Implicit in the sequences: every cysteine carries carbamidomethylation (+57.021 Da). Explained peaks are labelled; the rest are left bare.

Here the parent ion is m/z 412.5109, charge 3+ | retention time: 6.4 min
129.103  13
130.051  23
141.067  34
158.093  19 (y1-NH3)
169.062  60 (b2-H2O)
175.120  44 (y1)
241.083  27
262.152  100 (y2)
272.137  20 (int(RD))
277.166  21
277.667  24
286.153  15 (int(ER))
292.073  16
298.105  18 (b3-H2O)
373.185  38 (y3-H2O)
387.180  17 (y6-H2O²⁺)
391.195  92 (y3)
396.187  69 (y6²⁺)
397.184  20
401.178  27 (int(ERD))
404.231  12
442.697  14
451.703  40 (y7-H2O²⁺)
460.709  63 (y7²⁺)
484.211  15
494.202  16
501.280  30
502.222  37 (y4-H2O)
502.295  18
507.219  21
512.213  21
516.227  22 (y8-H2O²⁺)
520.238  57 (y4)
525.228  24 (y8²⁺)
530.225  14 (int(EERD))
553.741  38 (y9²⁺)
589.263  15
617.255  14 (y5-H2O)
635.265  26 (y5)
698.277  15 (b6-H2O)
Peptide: EGEERDEESR
Reliability: very high
Elemental formula: C46H74N16O24 | Calculated monoisotopic mass: 1234.5062 Da | Precursor error: +3.8 ppm | Share of listed intensity explained: 72% | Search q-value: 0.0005 | From protein: Filensin (BFSP1, Q12934) | Protein's organism: Homo sapiens

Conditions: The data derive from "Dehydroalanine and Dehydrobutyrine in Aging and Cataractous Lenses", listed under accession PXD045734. This one is from Homo sapiens. Recorded for this sample: material: lens fiber cells; extract: urea-insoluble fraction; lens region: outer nucleus. Proteolysis: trypsin. Recorded with HCD fragmentation (instrument: Q Exactive).